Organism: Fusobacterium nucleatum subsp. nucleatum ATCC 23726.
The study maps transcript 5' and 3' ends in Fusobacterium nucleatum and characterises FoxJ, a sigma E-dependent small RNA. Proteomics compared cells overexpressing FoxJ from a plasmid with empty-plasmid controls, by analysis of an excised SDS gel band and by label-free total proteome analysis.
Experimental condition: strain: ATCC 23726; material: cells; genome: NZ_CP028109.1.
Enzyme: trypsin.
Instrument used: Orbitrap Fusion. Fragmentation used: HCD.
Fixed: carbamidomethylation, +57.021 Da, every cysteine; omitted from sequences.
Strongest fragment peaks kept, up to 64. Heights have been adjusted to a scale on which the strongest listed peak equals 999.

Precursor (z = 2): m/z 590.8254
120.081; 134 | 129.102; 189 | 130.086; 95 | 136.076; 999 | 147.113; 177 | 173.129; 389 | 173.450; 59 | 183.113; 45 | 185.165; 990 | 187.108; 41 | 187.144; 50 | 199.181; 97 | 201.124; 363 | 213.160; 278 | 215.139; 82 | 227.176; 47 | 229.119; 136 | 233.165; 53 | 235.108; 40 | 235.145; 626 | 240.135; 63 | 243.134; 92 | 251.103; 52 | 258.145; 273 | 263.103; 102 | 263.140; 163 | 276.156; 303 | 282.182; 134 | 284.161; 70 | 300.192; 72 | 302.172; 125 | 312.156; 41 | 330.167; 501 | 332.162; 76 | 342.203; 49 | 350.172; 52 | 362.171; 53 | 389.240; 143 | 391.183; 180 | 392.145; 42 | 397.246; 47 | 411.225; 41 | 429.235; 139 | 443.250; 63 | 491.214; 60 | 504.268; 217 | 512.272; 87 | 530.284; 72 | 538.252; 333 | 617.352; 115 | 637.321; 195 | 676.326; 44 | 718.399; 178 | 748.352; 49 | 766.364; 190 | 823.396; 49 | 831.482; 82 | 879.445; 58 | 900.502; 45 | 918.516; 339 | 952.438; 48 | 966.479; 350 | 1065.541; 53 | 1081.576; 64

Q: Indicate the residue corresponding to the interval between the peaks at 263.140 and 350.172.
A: Difference 87.032, in line with serine (S) (residue mass 87.032).

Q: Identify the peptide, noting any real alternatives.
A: VYSLTIDLEK, probability 99%

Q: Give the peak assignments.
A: 129.102 [y1-H2O+], 130.086 [y1-NH3+], 136.076 [imm(Y)], 147.113 [y1+], 235.145 [a2+], 258.145 [y2-H2O+], 263.140 [b2+], 276.156 [y2+], 284.161 [int(SLT-H2O)], 302.172 [int(SLT)], 312.156 [int(TID-H2O)], 330.167 [int(TID)], 332.162 [b3-H2O+], 342.203 [int(IDL)], 350.172 [b3+], 389.240 [y3+], 443.250 [int(LTID)], 504.268 [y4+], 617.352 [y5+], 718.399 [y6+], 831.482 [y7+], 900.502 [y8-H2O+], 918.516 [y8+], 1081.576 [y9+]
Apparently also in the isolation window: IVSIEVFDEK (2+, m/z 589.82): 213.160 [b2+], 300.192 [b3+], 391.183 [y3+], 538.252 [y4+], 637.321 [y5+], 766.364 [y6+], 879.445 [y7+], 966.479 [y8+], 1065.541 [y9+]